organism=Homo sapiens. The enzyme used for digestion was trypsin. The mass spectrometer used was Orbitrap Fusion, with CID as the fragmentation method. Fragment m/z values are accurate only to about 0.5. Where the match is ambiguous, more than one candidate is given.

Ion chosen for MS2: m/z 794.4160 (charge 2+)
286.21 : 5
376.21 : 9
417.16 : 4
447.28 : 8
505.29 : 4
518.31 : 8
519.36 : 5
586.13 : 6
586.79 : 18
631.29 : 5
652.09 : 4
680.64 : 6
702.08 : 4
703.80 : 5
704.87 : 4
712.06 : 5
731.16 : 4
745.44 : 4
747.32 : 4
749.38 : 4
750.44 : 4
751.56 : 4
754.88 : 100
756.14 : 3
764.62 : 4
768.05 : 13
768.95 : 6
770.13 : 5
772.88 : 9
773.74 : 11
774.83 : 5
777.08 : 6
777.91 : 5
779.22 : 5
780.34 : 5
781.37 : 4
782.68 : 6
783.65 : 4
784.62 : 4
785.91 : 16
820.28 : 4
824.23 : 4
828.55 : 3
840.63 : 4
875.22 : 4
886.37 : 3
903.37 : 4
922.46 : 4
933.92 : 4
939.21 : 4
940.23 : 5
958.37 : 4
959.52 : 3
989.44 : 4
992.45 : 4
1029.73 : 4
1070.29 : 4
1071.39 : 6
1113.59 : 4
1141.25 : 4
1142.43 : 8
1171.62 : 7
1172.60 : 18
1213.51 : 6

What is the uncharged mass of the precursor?
1586.817 Da, i.e. (m/z − 1.00728) × 2.

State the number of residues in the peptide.
14 residues in total.

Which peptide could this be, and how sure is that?
DLGMPDGEAALAAK[+229.1629]
Conf.: 0.99

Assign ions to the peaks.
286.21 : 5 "b3"
376.21 : 9 "y1"
417.16 : 4 "b4"
447.28 : 8 "y2"
505.29 : 4 "?"
518.31 : 8 "y3"
519.36 : 5 "?"
586.13 : 6 "?"
586.79 : 18 "y10(2+)"
631.29 : 5 "?"
652.09 : 4 "?"
680.64 : 6 "?"
702.08 : 4 "?"
703.80 : 5 "?"
704.87 : 4 "?"
712.06 : 5 "?"
731.16 : 4 "?"
745.44 : 4 "?"
747.32 : 4 "?"
749.38 : 4 "?"
750.44 : 4 "?"
751.56 : 4 "?"
754.88 : 100 "?"
756.14 : 3 "?"
764.62 : 4 "?"
768.05 : 13 "?"
768.95 : 6 "?"
770.13 : 5 "?"
772.88 : 9 "?"
773.74 : 11 "?"
774.83 : 5 "?"
777.08 : 6 "?"
777.91 : 5 "?"
779.22 : 5 "?"
780.34 : 5 "?"
781.37 : 4 "?"
782.68 : 6 "?"
783.65 : 4 "?"
784.62 : 4 "?"
785.91 : 16 "?"
820.28 : 4 "?"
824.23 : 4 "?"
828.55 : 3 "?"
840.63 : 4 "?"
875.22 : 4 "?"
886.37 : 3 "b9"
903.37 : 4 "?"
922.46 : 4 "?"
933.92 : 4 "?"
939.21 : 4 "?"
940.23 : 5 "?"
958.37 : 4 "?"
959.52 : 3 "?"
989.44 : 4 "?"
992.45 : 4 "?"
1029.73 : 4 "?"
1070.29 : 4 "?"
1071.39 : 6 "?"
1113.59 : 4 "?"
1141.25 : 4 "?"
1142.43 : 8 "?"
1171.62 : 7 "y10"
1172.60 : 18 "?"
1213.51 : 6 "?"

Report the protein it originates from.
KN motif and ankyrin repeat domain-containing protein 2 (KANK2, Q63ZY3), residues 275 to 288.

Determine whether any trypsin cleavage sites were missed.
None.

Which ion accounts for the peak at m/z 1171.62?
m/z 1171.62, ion y10, the last 10 residues (PDGEAALAAK), charge 1+.